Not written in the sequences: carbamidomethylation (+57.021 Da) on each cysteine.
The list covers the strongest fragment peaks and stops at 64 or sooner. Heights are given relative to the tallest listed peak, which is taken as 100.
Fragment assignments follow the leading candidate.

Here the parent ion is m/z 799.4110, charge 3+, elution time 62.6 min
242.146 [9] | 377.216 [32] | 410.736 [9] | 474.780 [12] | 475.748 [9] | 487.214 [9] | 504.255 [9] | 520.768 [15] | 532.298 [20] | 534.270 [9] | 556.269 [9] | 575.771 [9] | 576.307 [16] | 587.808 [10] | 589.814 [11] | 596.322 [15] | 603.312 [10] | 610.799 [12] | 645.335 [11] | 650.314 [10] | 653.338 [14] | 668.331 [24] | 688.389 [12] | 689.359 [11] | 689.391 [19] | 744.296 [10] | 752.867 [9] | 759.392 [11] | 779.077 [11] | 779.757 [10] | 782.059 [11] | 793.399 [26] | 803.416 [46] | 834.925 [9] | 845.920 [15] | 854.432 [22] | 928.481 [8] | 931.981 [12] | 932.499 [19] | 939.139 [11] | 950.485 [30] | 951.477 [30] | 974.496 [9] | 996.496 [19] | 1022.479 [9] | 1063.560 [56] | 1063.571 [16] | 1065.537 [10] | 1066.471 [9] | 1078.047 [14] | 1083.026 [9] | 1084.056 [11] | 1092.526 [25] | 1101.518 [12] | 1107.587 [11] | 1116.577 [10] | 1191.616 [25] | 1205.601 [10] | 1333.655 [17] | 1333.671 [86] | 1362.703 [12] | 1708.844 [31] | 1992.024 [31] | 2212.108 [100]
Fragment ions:
688.389  y6
803.416  y7
950.485  y8
475.748  y8++
1063.571  y9
1191.616  y10
596.322  y10++
931.981  y16++
1992.024  y17
1078.047  y18++
2212.108  y19
242.146  b3
1092.526  b10
1205.601  b11
603.312  b11++
1333.671  b12
1708.844  b15
587.808  y10-NH3++
845.920  b15-H2O++
1116.577  b20-H2O++
793.399  precursor-H2O+++
Peptide candidates:
#1 AIGYESDKDILQIFDLAEEVK	firm
Mods: none
Elemental formula: C108H170N24O37
Calculated monoisotopic mass: 2395.2159 Da
Mass error: -2.0 ppm
Share of listed intensity explained: 47%
Bonds covered: 10 of 20
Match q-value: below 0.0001
Measured neutral mass: 2395.211 Da

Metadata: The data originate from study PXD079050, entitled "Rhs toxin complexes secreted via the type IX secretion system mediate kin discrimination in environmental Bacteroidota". Sample: Chryseobacterium nematophagum. Overnight culture supernatants were filtered and proteins precipitated with TCA, then digested with trypsin by FASP. Peptides were run by nanoLC on a C18 Aurora column coupled to a timsTOF HT in DDA-PASEF mode. The sample: material: culture supernatant (secreted proteins); genotype: wild type; time: overnight culture; extract: TCA precipitation. Digestion of the proteins employed trypsin. Tandem mass spectra were obtained on timsTOF HT.